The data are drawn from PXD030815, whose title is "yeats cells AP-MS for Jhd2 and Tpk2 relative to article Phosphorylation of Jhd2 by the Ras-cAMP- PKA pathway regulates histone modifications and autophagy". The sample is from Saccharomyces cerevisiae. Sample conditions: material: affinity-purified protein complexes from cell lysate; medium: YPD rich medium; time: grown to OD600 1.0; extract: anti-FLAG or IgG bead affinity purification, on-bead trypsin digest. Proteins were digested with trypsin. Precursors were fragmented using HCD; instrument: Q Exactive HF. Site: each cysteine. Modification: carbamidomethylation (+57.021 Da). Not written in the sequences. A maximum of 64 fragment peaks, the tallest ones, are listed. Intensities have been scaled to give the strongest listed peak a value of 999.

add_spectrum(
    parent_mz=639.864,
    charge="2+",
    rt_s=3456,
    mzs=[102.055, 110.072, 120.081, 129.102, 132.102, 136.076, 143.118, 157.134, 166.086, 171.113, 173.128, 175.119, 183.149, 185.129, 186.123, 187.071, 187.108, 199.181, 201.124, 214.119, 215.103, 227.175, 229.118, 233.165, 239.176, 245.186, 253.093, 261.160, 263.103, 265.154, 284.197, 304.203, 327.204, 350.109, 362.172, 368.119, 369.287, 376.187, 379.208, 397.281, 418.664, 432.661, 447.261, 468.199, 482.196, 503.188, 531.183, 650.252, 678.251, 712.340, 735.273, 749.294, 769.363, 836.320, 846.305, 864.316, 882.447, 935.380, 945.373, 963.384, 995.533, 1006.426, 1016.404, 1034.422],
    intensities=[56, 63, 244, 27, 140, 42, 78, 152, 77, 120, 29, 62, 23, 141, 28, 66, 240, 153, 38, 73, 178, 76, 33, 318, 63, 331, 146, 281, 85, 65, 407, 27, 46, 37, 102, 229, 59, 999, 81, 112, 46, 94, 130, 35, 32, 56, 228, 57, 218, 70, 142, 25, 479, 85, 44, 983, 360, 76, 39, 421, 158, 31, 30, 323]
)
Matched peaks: y1 = 175.119 | y3 = 379.208 | y6 = 712.340 | y7 = 769.363 | y8 = 882.447 | y9 = 995.533 | b2 = 171.113 | b3 = 284.197 | b4 = 397.281 | a2 = 143.118 | a4 = 369.287 | imm(E) = 102.055 | imm(F) = 120.081
Plausible peptides:
1) GLIILGGFEGFR (0.99)
Mods: none; Formula: C61H95N15O15; Calculated monoisotopic mass: 1277.7132 Da; Share of listed intensity explained: 24%; Bond coverage: 7 of 11; Protein: ATP-dependent 6-phosphofructokinase subunit alpha (PFK1, P16861); Position in protein: 686-697; Organism: Saccharomyces cerevisiae; Termini: one end was not made by the enzyme; Residues whose order the peaks leave open: G1-L2, G7-E9, G10-F11